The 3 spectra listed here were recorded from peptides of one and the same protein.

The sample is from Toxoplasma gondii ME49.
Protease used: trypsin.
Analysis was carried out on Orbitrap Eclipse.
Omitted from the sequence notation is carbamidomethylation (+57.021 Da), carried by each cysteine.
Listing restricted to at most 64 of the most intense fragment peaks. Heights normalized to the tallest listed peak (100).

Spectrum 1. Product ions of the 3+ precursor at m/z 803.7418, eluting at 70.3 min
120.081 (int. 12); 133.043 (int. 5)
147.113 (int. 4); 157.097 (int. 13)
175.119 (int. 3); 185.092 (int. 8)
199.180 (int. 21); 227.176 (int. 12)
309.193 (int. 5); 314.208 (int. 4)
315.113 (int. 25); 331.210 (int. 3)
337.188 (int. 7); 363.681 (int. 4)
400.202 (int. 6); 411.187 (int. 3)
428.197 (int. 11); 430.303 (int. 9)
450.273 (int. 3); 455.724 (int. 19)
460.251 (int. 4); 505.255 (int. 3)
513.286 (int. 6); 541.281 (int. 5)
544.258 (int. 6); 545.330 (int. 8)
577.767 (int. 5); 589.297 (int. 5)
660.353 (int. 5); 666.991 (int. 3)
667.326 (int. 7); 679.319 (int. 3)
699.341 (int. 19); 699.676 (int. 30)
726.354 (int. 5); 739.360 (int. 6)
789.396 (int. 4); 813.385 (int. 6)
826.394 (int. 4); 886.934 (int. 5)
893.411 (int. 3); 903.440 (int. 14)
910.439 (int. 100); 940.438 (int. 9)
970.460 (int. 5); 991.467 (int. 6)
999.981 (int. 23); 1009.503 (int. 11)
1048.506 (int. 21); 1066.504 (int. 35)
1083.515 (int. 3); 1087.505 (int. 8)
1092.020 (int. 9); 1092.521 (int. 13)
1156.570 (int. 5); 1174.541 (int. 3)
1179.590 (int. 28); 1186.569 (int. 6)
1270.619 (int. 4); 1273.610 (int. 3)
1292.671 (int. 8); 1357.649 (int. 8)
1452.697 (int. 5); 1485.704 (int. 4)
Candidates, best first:
* LISPPESSLQSNFVPSHEEVGR (99%)
Ions assigned:
120.081 (int. 12) (immonium F); 133.043 (int. 5) (n/a)
147.113 (int. 4) (n/a); 157.097 (int. 13) (int VG)
175.119 (int. 3) (y1); 185.092 (int. 8) (int SP)
199.180 (int. 21) (a2); 227.176 (int. 12) (b2)
309.193 (int. 5) (n/a); 314.208 (int. 4) (b3)
315.113 (int. 25) (n/a); 331.210 (int. 3) (y3)
337.188 (int. 7) (n/a); 363.681 (int. 4) (y6++)
400.202 (int. 6) (n/a); 411.187 (int. 3) (int SPPE)
428.197 (int. 11) (n/a); 430.303 (int. 9) (n/a)
450.273 (int. 3) (n/a); 455.724 (int. 19) (y8++)
460.251 (int. 4) (y4); 505.255 (int. 3) (y9++)
513.286 (int. 6) (n/a); 541.281 (int. 5) (n/a)
544.258 (int. 6) (n/a); 545.330 (int. 8) (n/a)
577.767 (int. 5) (n/a); 589.297 (int. 5) (y5)
660.353 (int. 5) (n/a); 666.991 (int. 3) (n/a)
667.326 (int. 7) (n/a); 679.319 (int. 3) (n/a)
699.341 (int. 19) (y19+++); 699.676 (int. 30) (y19+++ isotope)
726.354 (int. 5) (y6); 739.360 (int. 6) (n/a)
789.396 (int. 4) (n/a); 813.385 (int. 6) (y7)
826.394 (int. 4) (n/a); 886.934 (int. 5) (y16++)
893.411 (int. 3) (y8-NH3); 903.440 (int. 14) (n/a)
910.439 (int. 100) (y8); 940.438 (int. 9) (n/a)
970.460 (int. 5) (n/a); 991.467 (int. 6) (y18-NH3++)
999.981 (int. 23) (y18++); 1009.503 (int. 11) (y9)
1048.506 (int. 21) (y19++); 1066.504 (int. 35) (n/a)
1083.515 (int. 3) (y20-NH3++); 1087.505 (int. 8) (n/a)
1092.020 (int. 9) (y20++); 1092.521 (int. 13) (y20++ isotope)
1156.570 (int. 5) (y10); 1174.541 (int. 3) (n/a)
1179.590 (int. 28) (n/a); 1186.569 (int. 6) (n/a)
1270.619 (int. 4) (y11); 1273.610 (int. 3) (n/a)
1292.671 (int. 8) (n/a); 1357.649 (int. 8) (y12)
1452.697 (int. 5) (n/a); 1485.704 (int. 4) (y13)

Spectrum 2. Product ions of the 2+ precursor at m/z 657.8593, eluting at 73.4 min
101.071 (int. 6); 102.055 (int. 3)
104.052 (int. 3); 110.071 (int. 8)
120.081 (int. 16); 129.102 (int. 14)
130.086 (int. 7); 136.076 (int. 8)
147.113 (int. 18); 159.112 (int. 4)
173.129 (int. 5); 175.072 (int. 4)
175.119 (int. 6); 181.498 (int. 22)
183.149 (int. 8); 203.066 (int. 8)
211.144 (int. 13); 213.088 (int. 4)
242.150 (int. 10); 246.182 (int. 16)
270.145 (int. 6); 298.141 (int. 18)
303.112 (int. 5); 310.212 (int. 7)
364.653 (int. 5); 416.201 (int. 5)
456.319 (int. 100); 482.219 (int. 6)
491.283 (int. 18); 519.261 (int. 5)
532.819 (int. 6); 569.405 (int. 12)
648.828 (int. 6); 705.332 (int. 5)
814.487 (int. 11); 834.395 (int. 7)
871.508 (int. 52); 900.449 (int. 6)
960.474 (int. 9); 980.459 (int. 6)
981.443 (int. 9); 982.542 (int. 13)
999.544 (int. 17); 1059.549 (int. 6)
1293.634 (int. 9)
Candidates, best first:
* DSLQGNMIPIVK (99%)
Ions assigned:
101.071 (int. 6) (immonium Q); 102.055 (int. 3) (n/a)
104.052 (int. 3) (immonium M); 110.071 (int. 8) (n/a)
120.081 (int. 16) (n/a); 129.102 (int. 14) (y1-H2O)
130.086 (int. 7) (y1-NH3); 136.076 (int. 8) (n/a)
147.113 (int. 18) (y1); 159.112 (int. 4) (n/a)
173.129 (int. 5) (n/a); 175.072 (int. 4) (a2)
175.119 (int. 6) (n/a); 181.498 (int. 22) (n/a)
183.149 (int. 8) (int IP-CO); 203.066 (int. 8) (b2)
211.144 (int. 13) (int IP); 213.088 (int. 4) (n/a)
242.150 (int. 10) (int LQ); 246.182 (int. 16) (y2)
270.145 (int. 6) (n/a); 298.141 (int. 18) (b3-H2O)
303.112 (int. 5) (int GNM); 310.212 (int. 7) (int PIV)
364.653 (int. 5) (n/a); 416.201 (int. 5) (n/a)
456.319 (int. 100) (y4); 482.219 (int. 6) (n/a)
491.283 (int. 18) (n/a); 519.261 (int. 5) (n/a)
532.819 (int. 6) (n/a); 569.405 (int. 12) (y5)
648.828 (int. 6) (n/a); 705.332 (int. 5) (n/a)
814.487 (int. 11) (y7); 834.395 (int. 7) (n/a)
871.508 (int. 52) (y8); 900.449 (int. 6) (n/a)
960.474 (int. 9) (n/a); 980.459 (int. 6) (n/a)
981.443 (int. 9) (n/a); 982.542 (int. 13) (y9-NH3)
999.544 (int. 17) (n/a); 1059.549 (int. 6) (n/a)
1293.634 (int. 9) (n/a)

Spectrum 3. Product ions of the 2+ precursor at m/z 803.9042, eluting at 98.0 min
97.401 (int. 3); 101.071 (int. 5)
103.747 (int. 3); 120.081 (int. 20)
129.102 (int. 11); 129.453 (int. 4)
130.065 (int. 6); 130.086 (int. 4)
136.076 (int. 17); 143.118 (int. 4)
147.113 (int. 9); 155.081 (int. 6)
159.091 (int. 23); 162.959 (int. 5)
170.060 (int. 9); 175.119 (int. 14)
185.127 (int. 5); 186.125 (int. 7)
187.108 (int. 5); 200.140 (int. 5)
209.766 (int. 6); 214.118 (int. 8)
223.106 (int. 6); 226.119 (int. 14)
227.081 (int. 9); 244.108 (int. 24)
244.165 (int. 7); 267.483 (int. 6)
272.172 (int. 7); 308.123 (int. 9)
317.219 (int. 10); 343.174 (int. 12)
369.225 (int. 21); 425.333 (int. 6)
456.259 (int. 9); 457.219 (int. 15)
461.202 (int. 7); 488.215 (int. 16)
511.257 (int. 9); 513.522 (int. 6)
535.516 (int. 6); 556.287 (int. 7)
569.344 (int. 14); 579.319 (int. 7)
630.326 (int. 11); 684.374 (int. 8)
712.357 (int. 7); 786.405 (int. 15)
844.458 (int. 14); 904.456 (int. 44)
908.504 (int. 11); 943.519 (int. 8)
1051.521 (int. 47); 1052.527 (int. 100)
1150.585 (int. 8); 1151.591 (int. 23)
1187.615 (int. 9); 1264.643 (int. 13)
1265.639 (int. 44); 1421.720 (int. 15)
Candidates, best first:
* WGVNVFGYDLSPPR (99%)
Ions assigned:
97.401 (int. 3) (n/a); 101.071 (int. 5) (n/a)
103.747 (int. 3) (n/a); 120.081 (int. 20) (immonium F)
129.102 (int. 11) (n/a); 129.453 (int. 4) (n/a)
130.065 (int. 6) (n/a); 130.086 (int. 4) (n/a)
136.076 (int. 17) (immonium Y); 143.118 (int. 4) (n/a)
147.113 (int. 9) (n/a); 155.081 (int. 6) (n/a)
159.091 (int. 23) (immonium W); 162.959 (int. 5) (n/a)
170.060 (int. 9) (n/a); 175.119 (int. 14) (y1)
185.127 (int. 5) (n/a); 186.125 (int. 7) (n/a)
187.108 (int. 5) (n/a); 200.140 (int. 5) (n/a)
209.766 (int. 6) (n/a); 214.118 (int. 8) (n/a)
223.106 (int. 6) (n/a); 226.119 (int. 14) (n/a)
227.081 (int. 9) (n/a); 244.108 (int. 24) (b2)
244.165 (int. 7) (n/a); 267.483 (int. 6) (n/a)
272.172 (int. 7) (y2); 308.123 (int. 9) (n/a)
317.219 (int. 10) (n/a); 343.174 (int. 12) (b3)
369.225 (int. 21) (y3); 425.333 (int. 6) (n/a)
456.259 (int. 9) (y4); 457.219 (int. 15) (b4)
461.202 (int. 7) (n/a); 488.215 (int. 16) (n/a)
511.257 (int. 9) (n/a); 513.522 (int. 6) (n/a)
535.516 (int. 6) (n/a); 556.287 (int. 7) (b5)
569.344 (int. 14) (y5); 579.319 (int. 7) (n/a)
630.326 (int. 11) (n/a); 684.374 (int. 8) (y6)
712.357 (int. 7) (n/a); 786.405 (int. 15) (n/a)
844.458 (int. 14) (n/a); 904.456 (int. 44) (y8)
908.504 (int. 11) (n/a); 943.519 (int. 8) (n/a)
1051.521 (int. 47) (y9); 1052.527 (int. 100) (n/a)
1150.585 (int. 8) (y10); 1151.591 (int. 23) (n/a)
1187.615 (int. 9) (n/a); 1264.643 (int. 13) (y11)
1265.639 (int. 44) (n/a); 1421.720 (int. 15) (n/a)

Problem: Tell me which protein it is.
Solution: Uncharacterized protein (TGME49_235380, S8EZW4).

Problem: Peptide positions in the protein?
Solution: WGVNVFGYDLSPPR (437-450), LISPPESSLQSNFVPSHEEVGR (534-555), DSLQGNMIPIVK (565-576).

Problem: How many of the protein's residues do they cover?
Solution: The protein has 583 residues and they cover 48 of them (8%).